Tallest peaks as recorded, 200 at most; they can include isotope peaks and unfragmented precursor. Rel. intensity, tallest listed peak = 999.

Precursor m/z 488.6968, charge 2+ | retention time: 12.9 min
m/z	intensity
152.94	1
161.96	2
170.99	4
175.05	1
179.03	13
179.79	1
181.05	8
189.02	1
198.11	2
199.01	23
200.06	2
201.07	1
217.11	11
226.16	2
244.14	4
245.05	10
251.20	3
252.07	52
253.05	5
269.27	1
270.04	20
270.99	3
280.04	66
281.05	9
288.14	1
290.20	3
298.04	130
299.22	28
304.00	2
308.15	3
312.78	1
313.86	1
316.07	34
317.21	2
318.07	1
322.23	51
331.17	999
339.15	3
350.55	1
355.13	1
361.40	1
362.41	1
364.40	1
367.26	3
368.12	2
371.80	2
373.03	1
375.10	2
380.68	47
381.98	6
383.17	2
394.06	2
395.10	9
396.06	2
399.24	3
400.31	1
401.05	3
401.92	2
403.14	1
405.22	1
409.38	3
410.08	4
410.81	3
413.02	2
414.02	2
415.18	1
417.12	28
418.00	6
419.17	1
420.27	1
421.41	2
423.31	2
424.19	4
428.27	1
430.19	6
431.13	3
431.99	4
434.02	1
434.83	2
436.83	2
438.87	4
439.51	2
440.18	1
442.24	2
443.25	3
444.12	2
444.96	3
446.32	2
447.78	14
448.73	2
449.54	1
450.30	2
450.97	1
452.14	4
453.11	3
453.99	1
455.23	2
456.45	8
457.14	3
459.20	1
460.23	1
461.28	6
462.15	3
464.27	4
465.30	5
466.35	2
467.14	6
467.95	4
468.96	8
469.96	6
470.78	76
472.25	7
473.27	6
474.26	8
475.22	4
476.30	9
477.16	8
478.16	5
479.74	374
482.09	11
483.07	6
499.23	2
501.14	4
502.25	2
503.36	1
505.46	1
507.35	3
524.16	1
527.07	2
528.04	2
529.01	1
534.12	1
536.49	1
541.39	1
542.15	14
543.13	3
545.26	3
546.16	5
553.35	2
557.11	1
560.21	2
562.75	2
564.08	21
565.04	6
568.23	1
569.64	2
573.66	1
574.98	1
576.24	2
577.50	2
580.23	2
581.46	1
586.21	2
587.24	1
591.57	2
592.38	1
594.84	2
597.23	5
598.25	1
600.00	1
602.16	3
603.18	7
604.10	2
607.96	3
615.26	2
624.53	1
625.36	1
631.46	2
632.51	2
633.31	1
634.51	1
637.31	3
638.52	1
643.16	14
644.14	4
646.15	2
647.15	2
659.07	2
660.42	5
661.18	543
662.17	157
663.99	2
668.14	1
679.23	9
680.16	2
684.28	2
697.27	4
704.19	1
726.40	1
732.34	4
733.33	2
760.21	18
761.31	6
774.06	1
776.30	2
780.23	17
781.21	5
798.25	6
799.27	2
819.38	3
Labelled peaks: y(5)++ 331.17, y(5) 661.18, p-H2O++ 479.74, y(5) isotope 662.17, b(3)-H2O 298.04, y(2) 280.04, y(5)-H2O++ 322.23, y(6)++ 380.68, b(3) 316.07, y(3) 417.12, b(2)-H2O 199.01, y(4) 564.08, y(3) isotope 418.00, y(4) isotope 565.04
Proposed sequence: ESVPM[+15.9949]HTC[+57.0215]
How sure: secure, 99%
Mods: oxidation on M5 and carbamidomethylation on C8
Calculated mass: 975.3790 Da
Intensity explained: 76%
Cleavages seen: 5 of 7
Residues whose order the peaks leave open: E1-S2, T7-C8

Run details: Experimental condition: run type: standard; material: synthetic tryptic peptide pool. Instrument = Orbitrap Fusion ETD; fragmentation = CID. Low-resolution MS/MS; allow 0.5 m/z on fragment masses. These are synthetic peptides, not a digest.